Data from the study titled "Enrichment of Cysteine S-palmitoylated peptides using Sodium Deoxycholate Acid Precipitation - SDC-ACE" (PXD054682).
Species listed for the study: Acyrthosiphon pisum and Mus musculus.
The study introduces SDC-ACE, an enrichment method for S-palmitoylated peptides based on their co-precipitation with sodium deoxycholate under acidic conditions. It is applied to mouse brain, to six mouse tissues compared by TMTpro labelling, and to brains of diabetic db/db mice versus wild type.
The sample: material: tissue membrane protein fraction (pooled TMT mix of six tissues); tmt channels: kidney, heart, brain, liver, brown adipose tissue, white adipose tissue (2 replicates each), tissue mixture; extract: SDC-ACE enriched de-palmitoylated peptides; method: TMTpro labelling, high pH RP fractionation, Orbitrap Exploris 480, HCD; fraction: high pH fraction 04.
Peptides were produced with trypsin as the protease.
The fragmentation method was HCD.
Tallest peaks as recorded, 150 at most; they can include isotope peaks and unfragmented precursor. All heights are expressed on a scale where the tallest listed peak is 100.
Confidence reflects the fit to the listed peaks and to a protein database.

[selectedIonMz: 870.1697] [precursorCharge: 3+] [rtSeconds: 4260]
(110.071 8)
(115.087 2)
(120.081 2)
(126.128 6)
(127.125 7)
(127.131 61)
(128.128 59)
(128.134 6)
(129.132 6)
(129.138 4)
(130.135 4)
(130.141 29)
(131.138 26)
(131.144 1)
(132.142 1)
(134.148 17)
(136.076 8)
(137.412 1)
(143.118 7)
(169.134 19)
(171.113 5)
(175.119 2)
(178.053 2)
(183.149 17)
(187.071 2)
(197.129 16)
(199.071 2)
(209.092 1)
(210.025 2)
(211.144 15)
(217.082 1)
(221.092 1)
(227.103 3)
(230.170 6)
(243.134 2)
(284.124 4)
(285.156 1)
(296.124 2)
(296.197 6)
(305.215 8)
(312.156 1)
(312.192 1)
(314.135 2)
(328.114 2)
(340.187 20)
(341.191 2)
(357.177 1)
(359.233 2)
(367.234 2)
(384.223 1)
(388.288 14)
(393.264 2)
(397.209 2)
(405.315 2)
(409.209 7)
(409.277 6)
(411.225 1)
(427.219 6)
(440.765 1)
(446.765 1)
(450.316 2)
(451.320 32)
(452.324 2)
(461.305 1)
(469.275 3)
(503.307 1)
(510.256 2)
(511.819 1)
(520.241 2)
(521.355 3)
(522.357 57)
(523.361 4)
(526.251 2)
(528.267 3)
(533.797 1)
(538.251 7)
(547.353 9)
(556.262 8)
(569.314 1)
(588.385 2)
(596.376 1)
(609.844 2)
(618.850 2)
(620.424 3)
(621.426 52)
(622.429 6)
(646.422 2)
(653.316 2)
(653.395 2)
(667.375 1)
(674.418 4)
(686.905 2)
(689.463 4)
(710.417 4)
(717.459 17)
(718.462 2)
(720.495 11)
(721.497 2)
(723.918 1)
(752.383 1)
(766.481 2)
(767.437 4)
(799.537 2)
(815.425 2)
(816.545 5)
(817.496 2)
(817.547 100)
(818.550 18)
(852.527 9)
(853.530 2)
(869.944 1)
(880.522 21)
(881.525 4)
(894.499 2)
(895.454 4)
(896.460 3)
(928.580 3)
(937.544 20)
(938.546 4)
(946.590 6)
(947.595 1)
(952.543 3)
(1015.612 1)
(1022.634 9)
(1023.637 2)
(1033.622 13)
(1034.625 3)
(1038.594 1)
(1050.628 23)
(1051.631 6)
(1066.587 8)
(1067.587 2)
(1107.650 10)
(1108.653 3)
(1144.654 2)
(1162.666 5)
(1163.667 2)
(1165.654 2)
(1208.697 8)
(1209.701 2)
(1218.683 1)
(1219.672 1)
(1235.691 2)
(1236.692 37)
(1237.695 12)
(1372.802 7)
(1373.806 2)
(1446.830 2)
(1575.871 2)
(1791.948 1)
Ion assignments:
y(5) 817.547
tag reporter 127.131
tag reporter 128.128
y(2) 522.357
y(3) 621.426
b(9) 1236.692
y(1) 451.320
tag reporter 130.141
tag reporter 131.138
b(7) 1050.628
b(5) 880.522
int EPL 340.187
b(6) 937.544
int PV-CO 169.134
y(5) isotope 818.550
int PL-CO 183.149
b(4) 717.459
tag reporter 134.148
int PV 197.129
int PL 211.144
y(7) 1033.622
b(9) isotope 1237.695
y(4) 720.495
b(8) 1107.650
a(5) 852.527
int NK(+304.21) 547.353
a(7) 1022.634
imm(Y) 136.076
whole tag 305.215
int PLESE 556.262
a(9) 1208.697
tag reporter 127.125
a(2) 143.118
y(10) 1372.802
y(3) isotope 622.429
tag reporter 129.132
y(5)++ 409.277
tag reporter 128.134
int PLES 427.219
y(6) 946.590
b(7) isotope 1051.631
tag reporter 126.128
int PVV 296.197
y(8) 1162.666
b(2) 171.113
int NK(+304.21)YG 767.437
tag reporter 129.138
tag reporter 130.135
y(2) isotope 523.361
int GEP 284.124
b(5) isotope 881.525
int NK(+304.21)Y 710.417
b(6) isotope 938.546
a(4) 689.463
y(6)-H2O 928.580
int EP 227.103
y(7) isotope 1034.625
b(8) isotope 1108.653
b(6)++ 469.275
int VNK(+304.21) 646.422
int GE 187.071
b(9)++ 618.850
b(4) isotope 718.462
a(9) isotope 1209.701
int LE 243.134
y(1) isotope 452.324
int SEP-H2O 296.124
a(7) isotope 1023.637
y(10) isotope 1373.806
y(8)-H2O 1144.654
b(4)++ 359.233
b(9)-H2O++ 609.844
int IGEP 397.209
int K(+304.21)YGI 766.481
int ES-H2O 199.071
int PLESEP 653.316
a(5) isotope 853.530
y(10)++ 686.905
int SEP 314.135
y(4) isotope 721.497
int EPL isotope 341.191
b(12) 1575.871
int PVVA 367.234
int K(+304.21)YG 653.395
y(8) isotope 1163.667
b(11) 1446.830
int ES 217.082
b(14) 1791.948
int GIGE 357.177
b(3) 285.156
tag reporter 132.142
y(7)-H2O 1015.612
b(10)++ 667.375
b(5)++ 440.765
b(9)-H2O 1218.683
b(11)++ 723.918
int YG 221.092
int K(+304.21)Y 596.376
tag reporter 131.144
y(6) isotope 947.595
int EP-H2O 209.092
Ranked matches:
  AVNK(+304.21)YGIGEPLESEPVVAK(+304.21) [99%]
Modified residues: a TMTpro tag on K4 and a TMTpro tag on K19
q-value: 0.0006
Protein's organism: Mus musculus
Measured neutral mass: 2607.487 Da
Order not shown by the fragments: A1-V2